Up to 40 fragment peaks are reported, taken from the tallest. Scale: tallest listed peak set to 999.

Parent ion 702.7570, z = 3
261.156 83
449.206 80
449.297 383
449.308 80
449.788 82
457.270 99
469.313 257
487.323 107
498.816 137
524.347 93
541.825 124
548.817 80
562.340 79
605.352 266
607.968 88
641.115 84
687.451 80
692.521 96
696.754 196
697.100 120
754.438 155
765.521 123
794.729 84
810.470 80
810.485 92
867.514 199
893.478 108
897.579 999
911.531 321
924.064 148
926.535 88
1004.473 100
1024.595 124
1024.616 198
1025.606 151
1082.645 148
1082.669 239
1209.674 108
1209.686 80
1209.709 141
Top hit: AKVAVLGASGGIGQPLSLLLKN
Estimated probability: 90%
PTMs: none
Chemical formula: C95H168N26O27
Monoisotopic mass: 2105.2572 Da
Precursor mass error: -3.8 ppm
Share of listed intensity explained: 57%
Bond coverage: 7 of 21
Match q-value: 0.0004
Protein match: Malate dehydrogenase, mitochondrial (Mdh2, P08249)
Position in protein: 25-46
Taxon: Mus musculus
Fragment matches:
* 261.156 = y2
* 449.297 = y8²⁺
* 469.313 = b5
* 487.323 = y4
* 524.347 = internal PLSLL
* 541.825 = y10²⁺
* 605.352 = b14²⁺
* 687.451 = y6
* 696.754 = precursor-H2O³⁺
* 754.438 = y16-NH3²⁺
* 810.485 = b18²⁺
* 897.579 = y8
* 911.531 = b11
* 1024.616 = b12
* 1082.645 = y10
* 1209.686 = b14

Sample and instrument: The sample analysed here came from Mus musculus. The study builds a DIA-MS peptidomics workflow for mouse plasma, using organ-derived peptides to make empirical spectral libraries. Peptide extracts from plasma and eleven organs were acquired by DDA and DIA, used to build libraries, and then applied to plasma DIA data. The sample: material: liver; extract: endogenous peptide extract. No protease digestion was performed before the peptides were measured. What were the spectra measured on? timsTOF HT.